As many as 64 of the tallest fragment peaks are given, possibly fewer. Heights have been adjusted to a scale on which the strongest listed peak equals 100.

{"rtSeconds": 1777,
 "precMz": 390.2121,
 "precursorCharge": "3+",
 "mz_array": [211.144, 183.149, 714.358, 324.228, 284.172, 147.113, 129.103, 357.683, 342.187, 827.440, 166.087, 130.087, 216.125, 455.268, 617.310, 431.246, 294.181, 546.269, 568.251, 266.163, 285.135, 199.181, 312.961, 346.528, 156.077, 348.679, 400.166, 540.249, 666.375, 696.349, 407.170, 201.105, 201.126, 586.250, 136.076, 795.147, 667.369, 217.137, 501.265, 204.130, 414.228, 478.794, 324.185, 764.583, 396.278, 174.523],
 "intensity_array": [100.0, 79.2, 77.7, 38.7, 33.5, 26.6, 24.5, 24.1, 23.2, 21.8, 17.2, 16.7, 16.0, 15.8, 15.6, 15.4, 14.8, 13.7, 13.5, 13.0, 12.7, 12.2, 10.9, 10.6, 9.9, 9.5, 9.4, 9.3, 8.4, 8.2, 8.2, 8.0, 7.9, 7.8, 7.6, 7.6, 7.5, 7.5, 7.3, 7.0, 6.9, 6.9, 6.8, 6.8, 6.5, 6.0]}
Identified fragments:
| m/z | ion |
|---|---|
| 129.10 | y1-H2O |
| 130.09 | y1-NH3 |
| 147.11 | y1 |
| 183.15 | int. PL-CO |
| 201.11 | a2 |
| 211.14 | int. PL |
| 216.13 | y3++ |
| 266.16 | y2-H2O |
| 284.17 | y2 |
| 285.14 | int. FH |
| 324.23 | int. PLL |
| 342.19 | b3 |
| 348.68 | y6-H2O++ |
| 357.68 | y6++ |
| 400.17 | int. DFH |
| 414.23 | y7++ |
| 431.25 | y3 |
| 455.27 | b4 |
| 546.27 | y4 |
| 568.25 | int. PADFH |
| 617.31 | y5 |
| 696.35 | y6-H2O |
| 714.36 | y6 |
| 827.44 | y7 |
Likeliest peptide: MPLLPADFHK, almost certain
Formula: C55H85N13O13S; Intensity explained: 76%; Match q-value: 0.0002; Measured neutral mass: 1167.614 Da; Cleavage: one end was not made by the enzyme; Order not shown by the fragments: M1-L3

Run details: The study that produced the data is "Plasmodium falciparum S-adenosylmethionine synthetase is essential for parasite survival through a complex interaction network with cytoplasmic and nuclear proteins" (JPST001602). The study characterises S-adenosylmethionine synthetase (PfSAMS) of Plasmodium falciparum with a conditional knockdown and proximity-dependent biotin identification (BioID). Parasite lines expressing PfSAMS fused to GFP-BirA were biotin-labelled, and biotinylated proteins from schizonts or gametocytes were enriched on streptavidin and compared with controls to define the PfSAMS interaction network. Proteolysis was carried out with trypsin. Fragmentation used: HCD.